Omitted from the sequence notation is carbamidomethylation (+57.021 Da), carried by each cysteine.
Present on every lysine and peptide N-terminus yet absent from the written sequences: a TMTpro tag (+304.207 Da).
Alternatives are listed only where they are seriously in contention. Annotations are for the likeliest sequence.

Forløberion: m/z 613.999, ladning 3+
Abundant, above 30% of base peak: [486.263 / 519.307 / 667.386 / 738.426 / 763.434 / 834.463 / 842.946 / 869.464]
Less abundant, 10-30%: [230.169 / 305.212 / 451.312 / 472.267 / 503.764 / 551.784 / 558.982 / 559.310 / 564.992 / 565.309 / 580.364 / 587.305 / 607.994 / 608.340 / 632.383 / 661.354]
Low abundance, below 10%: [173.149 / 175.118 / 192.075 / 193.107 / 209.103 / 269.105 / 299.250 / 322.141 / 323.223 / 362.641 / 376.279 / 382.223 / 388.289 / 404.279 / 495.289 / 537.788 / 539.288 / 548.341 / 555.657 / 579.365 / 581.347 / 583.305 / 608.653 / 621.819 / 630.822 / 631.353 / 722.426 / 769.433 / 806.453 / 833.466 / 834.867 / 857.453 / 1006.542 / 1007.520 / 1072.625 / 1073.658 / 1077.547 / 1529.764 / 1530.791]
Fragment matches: int AH = 209.103, int HM = 269.105, cleaved tag = 305.212, a1+ = 376.279, b1+ = 404.279, b6++ = 486.263, y6++ = 503.764, b2+ = 519.307, y7++ = 539.288, b7++ = 551.784, y2+ = 580.364, b8++ = 587.305, parent-H2O+++ = 607.994, b9-H2O++ = 621.819, b9++ = 630.822, b3+ = 632.383, y9++ = 661.354, y3+ = 667.386, y4+ = 738.426, b4+ = 763.434, b5+ = 834.463, y5+ = 869.464, y6+ = 1006.542, y7+ = 1077.547
Rank 1: VDLMAHMASKE
Estimated probability: 0.99
Monoisotopic mass: 1838.9880 Da; Share of listed intensity explained: 65%; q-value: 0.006; Organism: Homo sapiens; Neutral mass: 1838.975 Da; Peptide ends: one end was not made by the enzyme

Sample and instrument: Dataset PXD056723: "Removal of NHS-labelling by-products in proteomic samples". Species listed for the study: Homo sapiens and Bos taurus. Experimental condition: strain: Expi293; material: cell line tryptic peptides; treatment: Tris quench. Protease: trypsin. MS/MS on Orbitrap Ascend, fragmentation by HCD.